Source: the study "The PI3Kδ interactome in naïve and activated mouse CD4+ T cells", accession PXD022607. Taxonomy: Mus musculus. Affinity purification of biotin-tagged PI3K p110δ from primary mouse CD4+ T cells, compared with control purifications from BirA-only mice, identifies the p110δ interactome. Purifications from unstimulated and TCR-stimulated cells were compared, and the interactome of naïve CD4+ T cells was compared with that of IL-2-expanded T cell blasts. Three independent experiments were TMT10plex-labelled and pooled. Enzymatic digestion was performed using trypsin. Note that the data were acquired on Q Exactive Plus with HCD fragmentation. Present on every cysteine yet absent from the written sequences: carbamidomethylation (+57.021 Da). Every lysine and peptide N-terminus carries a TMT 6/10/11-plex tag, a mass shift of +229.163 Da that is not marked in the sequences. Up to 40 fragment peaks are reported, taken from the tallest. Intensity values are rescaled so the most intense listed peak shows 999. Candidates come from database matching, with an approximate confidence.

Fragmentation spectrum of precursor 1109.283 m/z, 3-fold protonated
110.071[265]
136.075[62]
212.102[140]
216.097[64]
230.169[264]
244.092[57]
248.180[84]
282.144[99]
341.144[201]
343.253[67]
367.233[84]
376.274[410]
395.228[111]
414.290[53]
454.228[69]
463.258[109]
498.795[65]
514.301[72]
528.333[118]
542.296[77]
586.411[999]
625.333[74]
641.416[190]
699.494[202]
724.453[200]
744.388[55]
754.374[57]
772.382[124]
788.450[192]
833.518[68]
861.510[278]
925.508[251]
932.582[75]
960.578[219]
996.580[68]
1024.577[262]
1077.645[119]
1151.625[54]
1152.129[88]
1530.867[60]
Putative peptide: IANLM(+15.99)HVPPSLFTEPNEISQYLPIK
Probability correct: 0.90
Modified residues: oxidation on M5
Monoisotopic mass: 3324.8198 Da
Matched intensity: 88%
Bonds covered: 12 of 24
Source protein: TIP41-like protein (Tiprl, Q8BH58)
Position in protein: 221-245
Species: Mus musculus
Measured neutral mass: 3324.827 Da
Residues whose order the peaks leave open: P8-E14, P15-I18, S19-Y21, P23-I24
Fragment annotation: 110.071: immonium H; 136.075: immonium Y; 212.102: int. PN; 216.097: int. SQ; 230.169: intact tag; 244.092: int. NE; 282.144: int. PPS; 341.144: int. EPN; 343.253: b1; 376.274: y1; 395.228: int. PPSL; 414.290: b2; 454.228: int. PNEI; 463.258: b6^2+; 528.333: b3; 542.296: int. PPSLF; 586.411: y3; 641.416: b4; 699.494: y4; 724.453: b5-64; 788.450: b5; 861.510: b6-64; 925.508: b6; 960.578: b7-64; 996.580: a7; 1024.577: b7; 1077.645: y7; 1151.625: y18^2+; 1152.129: y18^2+ isotope; 1530.867: y11